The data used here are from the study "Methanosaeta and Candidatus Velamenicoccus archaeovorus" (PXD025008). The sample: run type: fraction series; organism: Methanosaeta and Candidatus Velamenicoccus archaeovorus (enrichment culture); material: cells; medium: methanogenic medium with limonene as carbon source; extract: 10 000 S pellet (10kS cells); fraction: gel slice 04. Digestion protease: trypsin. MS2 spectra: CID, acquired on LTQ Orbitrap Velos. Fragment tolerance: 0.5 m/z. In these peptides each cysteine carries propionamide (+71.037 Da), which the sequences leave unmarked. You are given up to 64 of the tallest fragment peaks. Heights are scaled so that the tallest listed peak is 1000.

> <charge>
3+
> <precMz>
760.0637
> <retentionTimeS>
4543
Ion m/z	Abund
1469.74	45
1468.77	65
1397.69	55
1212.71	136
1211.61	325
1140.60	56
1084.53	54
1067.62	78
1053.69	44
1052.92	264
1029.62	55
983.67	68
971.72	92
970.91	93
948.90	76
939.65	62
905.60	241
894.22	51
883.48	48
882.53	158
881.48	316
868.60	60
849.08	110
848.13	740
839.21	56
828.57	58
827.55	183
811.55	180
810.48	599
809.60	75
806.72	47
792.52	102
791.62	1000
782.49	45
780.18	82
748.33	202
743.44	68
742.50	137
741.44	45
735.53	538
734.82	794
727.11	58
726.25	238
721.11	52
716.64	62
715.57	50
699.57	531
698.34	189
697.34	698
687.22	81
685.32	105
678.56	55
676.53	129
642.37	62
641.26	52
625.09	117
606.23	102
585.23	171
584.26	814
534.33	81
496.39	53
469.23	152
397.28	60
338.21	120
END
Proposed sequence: LLGVLETTPSEAWALLDMYR [99%]
Modified residues: none | Molecular formula: C104H164N24O31S | Mass error: -1.0 ppm | Intensity explained: 72% | Neutral mass: 2277.169 Da | Order not shown by the fragments: L1-L5, E6-E11
Fragment assignments:
mz,ion
791.62,b15++
584.26,y4
734.82,b14++
848.13,b16++
697.34,y5
810.48,y6
699.57,b13++
1211.61,b12
881.48,y7
1052.92,b19++
905.60,b17++
698.34,y5 M+1
827.55,y14++ or b8
811.55,y6 M+1
585.23,y4 M+1
882.53,y7 M+1
469.23,y3
1212.71,b12 M+1
338.21,y2
606.23,b12++
970.91,b18++
534.33,y8++
1067.62,y8
1468.77,b14
939.65,y16-H2O++
1140.60,b11
1397.69,b13
496.39,b5
782.49,b15-H2O++
1469.74,b14 M+1